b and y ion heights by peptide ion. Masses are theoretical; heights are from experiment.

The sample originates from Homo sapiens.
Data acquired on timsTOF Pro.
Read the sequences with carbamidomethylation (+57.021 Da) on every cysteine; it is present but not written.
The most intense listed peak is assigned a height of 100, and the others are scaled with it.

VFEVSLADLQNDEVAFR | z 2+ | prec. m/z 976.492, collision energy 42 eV
247.144	100	b2
322.187	55	y2
376.187	97	b3
393.224	92	y3
475.255	54	b4
492.293	70	y4
562.287	84	b5
621.336	47	y5
675.371	59	b6
736.362	49	y6
746.408	95	b7
850.405	68	y7
861.435	77	b8
974.519	48	b9
978.464	44	y8
1091.548	39	y9
1102.578	25	b10
1206.575	34	y10
1277.612	60	y11
1390.696	16	y12
1460.690	17	b13
1477.728	17	y13
1559.759	16	b14

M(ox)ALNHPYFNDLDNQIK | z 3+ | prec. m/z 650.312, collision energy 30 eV
332.164	54	b3
446.207	76	b4
480.243	72	y8^2+
495.729	94	b8^2+
502.298	29	y4
583.266	61	b5
610.264	59	b10^2+
617.325	100	y5
635.309	35	y10^2+
680.318	44	b6
683.836	30	y11^2+
724.319	77	b12^2+
730.409	79	y6
752.365	48	y12^2+
781.341	60	b13^2+
809.386	77	y13^2+
843.382	26	b7
845.370	82	b14^2+
845.436	28	y7
865.928	56	y14^2+
901.447	32	y15^2+
901.912	46	b15^2+
959.479	43	y8
990.450	58	b8
1104.493	62	b9
1106.548	51	y9
1269.611	32	y10
1366.664	26	y11
1447.631	11	b12

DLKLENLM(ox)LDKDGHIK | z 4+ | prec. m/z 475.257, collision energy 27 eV
260.197	35	y2
285.156	96	y5^2+
349.203	73	y6^2+
357.213	21	b3
397.256	61	y3
406.717	81	y7^2+
454.277	74	y4
463.259	100	y8^2+
470.297	54	b4
487.255	56	b8^2+
536.776	85	y9^2+
569.304	12	y5
593.318	59	y10^2+
599.340	41	b5
650.340	69	y11^2+
665.358	60	b11^2+
697.399	40	y6
713.383	26	b6
771.403	99	y13^2+
812.426	46	y7
826.467	46	b7
925.510	27	y8

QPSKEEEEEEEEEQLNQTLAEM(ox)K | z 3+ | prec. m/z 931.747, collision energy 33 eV
294.148	48	y2
423.191	36	y3
494.228	59	y4
607.312	40	y5
708.360	21	y6
836.418	40	y7
922.389	100	b15^2+
950.461	29	y8
957.416	55	b8
979.411	50	b16^2+
1063.545	37	y9
1086.459	39	b9
1112.476	17	y18^2+
1250.546	17	b21^2+

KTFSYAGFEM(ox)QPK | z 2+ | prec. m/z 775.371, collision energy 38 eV
230.150	23	b2
244.166	44	y2
372.224	26	y3
377.218	31	b3
464.250	41	b4
519.260	100	y4
627.314	33	b5
648.302	26	y5
698.351	97	b6
755.372	27	b7
795.371	67	y6
852.392	73	y7
902.441	39	b8
923.429	56	y8
1031.483	26	b9
1086.492	32	y9
1173.525	38	y10
1178.519	7	b10
1306.577	17	b11
1320.593	21	y11
1403.630	26	b12
1421.641	22	y12